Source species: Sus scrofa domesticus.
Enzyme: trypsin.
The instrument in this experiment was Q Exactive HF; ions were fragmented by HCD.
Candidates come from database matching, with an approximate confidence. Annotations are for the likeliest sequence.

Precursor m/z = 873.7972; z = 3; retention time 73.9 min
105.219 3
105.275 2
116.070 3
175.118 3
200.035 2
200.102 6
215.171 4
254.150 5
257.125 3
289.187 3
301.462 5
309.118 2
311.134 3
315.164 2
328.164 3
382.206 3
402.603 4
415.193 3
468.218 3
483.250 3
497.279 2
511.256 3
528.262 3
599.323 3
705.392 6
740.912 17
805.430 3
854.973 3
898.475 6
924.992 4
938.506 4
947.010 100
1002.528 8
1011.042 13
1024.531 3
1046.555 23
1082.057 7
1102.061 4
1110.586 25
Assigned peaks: 175.12 y_1 +R, 705.39 y_13^2, 740.91 y_14^2 +A, 805.43 y_15^2 +E, 854.97 y_16^2 +V, 898.48 y_17^2 +S, 947.01 y_18^2 +P, 1011.04 y_19^2 +Q, 1046.56 y_20^2 +A, 1110.59 y_22^2 +GA, 599.32 b_7, 938.51 y_18-17^2, 1002.53 y_19-17^2, 1102.06 y_22-17^2, 254.15 b_3-18, 382.21 b_4-18, 511.26 b_6-17, 200.10 int(AQ), 257.13 int(AQG)
Leading candidate: LSAQGAAQPSVEAPATPRPTATQLTR
Confidence: 0.90
Mods: none
Elemental formula: C111H187N35O38
Cleavages seen: 10 of 25
Order not shown by the fragments: L1-Q4, G5-A6, P14-T25